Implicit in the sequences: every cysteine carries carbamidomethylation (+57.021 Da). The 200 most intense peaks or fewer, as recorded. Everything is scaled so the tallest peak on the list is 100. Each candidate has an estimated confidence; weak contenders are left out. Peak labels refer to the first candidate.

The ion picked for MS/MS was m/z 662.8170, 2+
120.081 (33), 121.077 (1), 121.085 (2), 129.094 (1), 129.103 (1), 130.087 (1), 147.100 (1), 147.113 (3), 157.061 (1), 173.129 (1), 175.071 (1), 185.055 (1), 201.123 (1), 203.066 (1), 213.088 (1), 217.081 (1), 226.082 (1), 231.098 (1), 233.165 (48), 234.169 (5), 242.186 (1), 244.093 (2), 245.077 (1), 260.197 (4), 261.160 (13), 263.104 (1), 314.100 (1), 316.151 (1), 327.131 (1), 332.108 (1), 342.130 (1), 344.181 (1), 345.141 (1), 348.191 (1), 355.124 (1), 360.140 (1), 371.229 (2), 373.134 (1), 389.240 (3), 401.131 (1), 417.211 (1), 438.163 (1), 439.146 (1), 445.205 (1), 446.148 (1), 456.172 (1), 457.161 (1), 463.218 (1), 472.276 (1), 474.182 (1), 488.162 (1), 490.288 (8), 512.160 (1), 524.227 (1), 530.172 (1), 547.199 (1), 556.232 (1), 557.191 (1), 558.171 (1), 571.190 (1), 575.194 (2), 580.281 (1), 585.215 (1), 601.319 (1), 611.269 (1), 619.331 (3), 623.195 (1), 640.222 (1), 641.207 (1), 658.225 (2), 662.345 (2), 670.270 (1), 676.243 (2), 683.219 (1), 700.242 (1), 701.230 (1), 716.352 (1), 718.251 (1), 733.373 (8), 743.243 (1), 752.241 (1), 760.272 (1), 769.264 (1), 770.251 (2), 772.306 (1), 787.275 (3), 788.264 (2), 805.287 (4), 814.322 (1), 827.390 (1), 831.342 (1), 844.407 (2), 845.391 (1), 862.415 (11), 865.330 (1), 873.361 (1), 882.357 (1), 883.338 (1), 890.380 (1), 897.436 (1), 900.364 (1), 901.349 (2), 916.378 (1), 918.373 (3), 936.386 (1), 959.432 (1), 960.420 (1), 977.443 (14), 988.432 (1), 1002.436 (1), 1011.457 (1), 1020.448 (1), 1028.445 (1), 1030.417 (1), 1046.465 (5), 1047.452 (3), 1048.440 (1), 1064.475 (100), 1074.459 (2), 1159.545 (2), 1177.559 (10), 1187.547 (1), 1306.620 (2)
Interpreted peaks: y1 (147.113), y2 (260.197), y3 (389.240), y4 (490.288), y5 (619.331), y6 (733.373), y7 (862.415), y8 (977.443), y9 (1064.475), y10 (1177.559), b2 (261.160), b3 (348.191), b4 (463.218), y1-18 (129.103), y1-17 (130.087), y2-18 (242.186), y3-18 (371.229), y4-18 (472.276), y5-18 (601.319), y6-17 (716.352), y7-18 (844.407), y7-17 (845.391), y8-18 (959.432), y8-17 (960.420), y9-18 (1046.465), y9-17 (1047.452), y9-17(2+) (524.227), y10-18 (1159.545), y10-18(2+) (580.281), b4-18 (445.205), a2 (233.165), int(IS-28) (173.129), int(SD-28) (175.071), int(SD-18) (185.055), int(IS) (201.123), int(SD) (203.066), int(ET-18) (213.088), int(DE-28) (217.081), int(EN-18) (226.082), int(ET) (231.098), int(EN) (244.093), int(DE) (245.077), int(SDE-18) (314.100), int(ISD) (316.151), int(NET-18) (327.131), int(SDE) (332.108), int(ETE-18) (342.130), int(TEL) (344.181), int(NET) (345.141), int(ENE-18) (355.124), int(ETE) (360.140), int(ENE) (373.134), int(ENET) (474.182), int(DENE) (488.162), imm F (120.081), imm F iso1 (121.085), a2 iso1 (234.169)
Plausible peptides:
- FISDENETELK, 50%
- FLSDENETELK, 50%
The I/L forms fit the peaks equally well.

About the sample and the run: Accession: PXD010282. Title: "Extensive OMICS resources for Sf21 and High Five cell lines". The study's record names Spodoptera frugiperda and Trichoplusia ni. Recorded for this sample: strain: High Five; material: cells; extract: tryptic peptides, high pH reversed-phase prefractionated; method: MaxQuant Andromeda peak list, HCD FTMS. Enzyme: trypsin. Charge deconvolution was applied to those fragments whose charge was readable.